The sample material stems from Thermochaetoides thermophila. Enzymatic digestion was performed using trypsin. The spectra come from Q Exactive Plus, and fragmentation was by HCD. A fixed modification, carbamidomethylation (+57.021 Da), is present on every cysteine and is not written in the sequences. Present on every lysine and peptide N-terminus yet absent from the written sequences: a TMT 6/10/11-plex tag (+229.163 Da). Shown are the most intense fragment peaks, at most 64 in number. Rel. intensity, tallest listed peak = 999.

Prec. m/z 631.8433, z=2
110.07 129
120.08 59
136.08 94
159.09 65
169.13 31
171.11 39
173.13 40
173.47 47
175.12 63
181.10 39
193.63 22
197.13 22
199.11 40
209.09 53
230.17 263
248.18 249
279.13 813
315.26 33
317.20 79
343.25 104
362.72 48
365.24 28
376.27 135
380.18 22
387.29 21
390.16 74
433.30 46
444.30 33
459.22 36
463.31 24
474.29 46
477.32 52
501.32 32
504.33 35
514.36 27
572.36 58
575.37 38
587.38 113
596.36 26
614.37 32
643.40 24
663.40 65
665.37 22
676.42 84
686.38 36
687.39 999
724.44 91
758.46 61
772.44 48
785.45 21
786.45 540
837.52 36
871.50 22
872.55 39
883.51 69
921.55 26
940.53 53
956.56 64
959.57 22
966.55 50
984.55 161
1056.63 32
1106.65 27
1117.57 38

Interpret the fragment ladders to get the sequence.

The precursor ion (m/z 631.8433, charge 2+) has a neutral mass of 1261.672 Da.

Here is the b series, read from the N-terminus and starting from a proton (1.007):
b1 343.25: +342.24 = L/I with the terminal +229.16
b2 444.30: +101.05 = T
b3 501.32: +57.02 = G
b4 572.36: +71.04 = A
b5 687.39: +115.03 = D
b6 786.45: +99.06 = V
b7 883.51: +97.06 = P
b8 984.55: +101.04 = T
Going from the last b ion to the whole peptide (MH+ minus water): 260.12 = perhaps L/I + M(+15.99), or P + Y (order unknown)

Together the steps give LTGADVPT[gap 260.12], with each open stretch written as its mass. I and L are not distinguished.

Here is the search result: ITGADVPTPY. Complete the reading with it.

260.12: PY, 260.116 by calculation
Whole peptide: calculated 1261.676 Da, measured 1261.672.

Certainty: 0.99
Assignments: imm Y at 136.08, internal-VP-CO at 169.13, internal-PT-CO at 171.11, internal-PT-H2O at 181.10, internal-VP at 197.13, internal-PT at 199.11, intact tag at 230.17, y2 at 279.13, a1 at 315.26, b1 at 343.25, y3 at 380.18, b2 at 444.30, y4-H2O at 459.22, b3 at 501.32, b4 at 572.36, b5 at 687.39, a6 at 758.46, b6 at 786.45, b7 at 883.51, a8 at 956.56, b8-H2O at 966.55, b8 at 984.55